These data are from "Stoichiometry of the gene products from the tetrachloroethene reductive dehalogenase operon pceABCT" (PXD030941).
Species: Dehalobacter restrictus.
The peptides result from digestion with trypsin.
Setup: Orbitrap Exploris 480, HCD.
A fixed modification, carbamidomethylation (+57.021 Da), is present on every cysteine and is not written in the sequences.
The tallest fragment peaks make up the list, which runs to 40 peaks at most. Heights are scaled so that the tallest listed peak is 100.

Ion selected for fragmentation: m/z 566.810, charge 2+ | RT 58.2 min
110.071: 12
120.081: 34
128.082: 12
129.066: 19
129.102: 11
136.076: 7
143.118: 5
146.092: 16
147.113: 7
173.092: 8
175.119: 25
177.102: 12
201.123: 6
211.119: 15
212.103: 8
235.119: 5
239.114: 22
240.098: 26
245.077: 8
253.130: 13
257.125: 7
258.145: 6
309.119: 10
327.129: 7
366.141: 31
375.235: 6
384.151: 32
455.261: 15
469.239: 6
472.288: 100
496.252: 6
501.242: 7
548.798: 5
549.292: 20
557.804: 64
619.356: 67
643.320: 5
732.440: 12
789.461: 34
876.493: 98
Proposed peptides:
* QQSGLFPSIR, near certain, 99%
Elemental formula: C50H81N15O15
Matched intensity: 71%
Cleavages seen: 7 of 9
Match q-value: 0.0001
Species: Dehalobacter restrictus
Observed mass: 1131.605 Da
Order not fixed by the main ion series: S8-I9
Matched peaks:
120.081: immonium F
175.119: y_1+
201.123: SI internal
239.114: b_2-H2O+
240.098: b_2-NH3+
257.125: b_2+
258.145: SGL internal
327.129: b_3-NH3+
375.235: y_3+
384.151: b_4-NH3+
455.261: y_4-NH3+
472.288: y_4+
496.252: b_5-H2O+
557.804: precursor-H2O++
619.356: y_5+
643.320: b_6-H2O+
732.440: y_6+
789.461: y_7+
876.493: y_8+